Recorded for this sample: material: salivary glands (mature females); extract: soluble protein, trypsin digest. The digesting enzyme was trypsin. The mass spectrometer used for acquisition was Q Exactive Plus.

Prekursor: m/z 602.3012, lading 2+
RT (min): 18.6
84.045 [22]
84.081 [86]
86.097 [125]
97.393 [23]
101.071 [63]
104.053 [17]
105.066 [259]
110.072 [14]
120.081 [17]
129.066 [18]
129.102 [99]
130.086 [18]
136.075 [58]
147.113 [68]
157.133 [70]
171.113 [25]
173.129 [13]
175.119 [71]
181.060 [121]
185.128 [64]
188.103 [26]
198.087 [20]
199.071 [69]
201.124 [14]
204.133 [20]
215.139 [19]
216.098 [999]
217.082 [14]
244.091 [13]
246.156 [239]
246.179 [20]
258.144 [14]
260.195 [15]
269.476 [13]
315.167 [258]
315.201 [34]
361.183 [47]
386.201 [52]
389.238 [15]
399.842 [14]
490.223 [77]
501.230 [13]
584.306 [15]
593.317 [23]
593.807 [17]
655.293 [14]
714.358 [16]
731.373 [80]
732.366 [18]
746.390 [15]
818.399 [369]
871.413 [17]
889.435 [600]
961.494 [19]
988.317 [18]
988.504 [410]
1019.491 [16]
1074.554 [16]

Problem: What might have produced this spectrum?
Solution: SQVASQLEDAR - 99%

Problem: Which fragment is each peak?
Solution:
m/z 175.12: y1
m/z 246.16: y2
m/z 361.18: y3
m/z 490.22: y4
m/z 731.37: y6
m/z 818.40: y7
m/z 889.44: y8
m/z 988.50: y9
m/z 216.10: b2
m/z 315.17: b3
m/z 386.20: b4
m/z 198.09: b2-H2O
m/z 199.07: b2-NH3
m/z 188.10: a2
m/z 171.11: internal-VA
m/z 258.14: internal-VAS
m/z 84.05: imm. E-H2O
m/z 86.10: imm. L/I
m/z 101.07: imm. Q

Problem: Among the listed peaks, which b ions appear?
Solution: b2, b3 and b4.

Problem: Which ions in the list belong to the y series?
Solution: y1, y2, y3, y4, y6, y7, y8 and y9.

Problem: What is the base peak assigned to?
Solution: What appears at m/z 216.098 is b2, namely the first 2 residues (SQ), charge 1+.

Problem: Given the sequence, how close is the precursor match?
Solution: Calculated m/z: 602.3018; error: -1.1 ppm.